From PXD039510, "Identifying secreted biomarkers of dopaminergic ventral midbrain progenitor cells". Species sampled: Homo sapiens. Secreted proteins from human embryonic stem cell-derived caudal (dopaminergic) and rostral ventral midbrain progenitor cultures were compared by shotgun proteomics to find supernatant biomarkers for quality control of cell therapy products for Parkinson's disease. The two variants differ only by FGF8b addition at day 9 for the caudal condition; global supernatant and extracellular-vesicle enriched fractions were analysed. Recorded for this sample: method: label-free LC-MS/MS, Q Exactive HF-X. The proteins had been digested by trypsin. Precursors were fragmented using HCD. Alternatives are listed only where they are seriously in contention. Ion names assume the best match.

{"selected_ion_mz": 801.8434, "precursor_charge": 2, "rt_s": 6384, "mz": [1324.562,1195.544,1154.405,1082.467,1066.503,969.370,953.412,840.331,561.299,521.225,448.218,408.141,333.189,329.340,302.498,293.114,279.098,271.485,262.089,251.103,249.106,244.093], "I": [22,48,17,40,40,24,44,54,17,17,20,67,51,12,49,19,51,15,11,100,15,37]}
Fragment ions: 333.189 y3 +GTR, 448.218 y4 +D, 561.299 y5 +L, 969.370 y6 +C(gsh), 1082.467 y7 +L, 1195.544 y8 +L, 279.098 b2 +DY, 408.141 b3 +E, 521.225 b4 +L, 251.103 a2, 293.114 int YE
Putative IDs: {"DYELLC(gsh)LDGTR": "probable, 90%"}
Molecular formula: C65H103N17O26S2
Calculated monoisotopic mass: 1601.6702 Da
Precursor mass error: +1.3 ppm
Bonds covered: 7 of 10
From protein: Serotransferrin (TF, P02787)
Order taken from the database: D1-Y2, G9-R11